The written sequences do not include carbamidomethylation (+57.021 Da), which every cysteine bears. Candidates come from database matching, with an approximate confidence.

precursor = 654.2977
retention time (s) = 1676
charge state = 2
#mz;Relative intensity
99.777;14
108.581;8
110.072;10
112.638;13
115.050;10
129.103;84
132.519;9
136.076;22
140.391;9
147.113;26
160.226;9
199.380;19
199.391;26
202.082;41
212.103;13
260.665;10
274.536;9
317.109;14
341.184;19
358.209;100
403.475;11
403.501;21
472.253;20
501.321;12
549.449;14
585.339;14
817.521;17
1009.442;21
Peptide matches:
1) SNDNYELNPNK (almost certain)
Modified residues: none
Chemical formula: C54H82N16O22
Matched intensity: 59%
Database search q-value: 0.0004
Source protein: Neuroendocrine protein 7B2 (A0A3Q0KHK1)
Taxon: Schistosoma mansoni
Observed mass: 1306.581 Da
Peak labels:
  358.209 y3
  129.103 y1-H2O
  202.082 b2
  147.113 y1
  136.076 Imm-Y
  472.253 y4
  341.184 y3-NH3
  585.339 y5
  317.109 b3
  212.103 int NP

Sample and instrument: The analysed material came from Schistosoma mansoni. Experimental condition: material: esophageal fragment; time: adult, 45 days after mouse infection. The digestion used trypsin.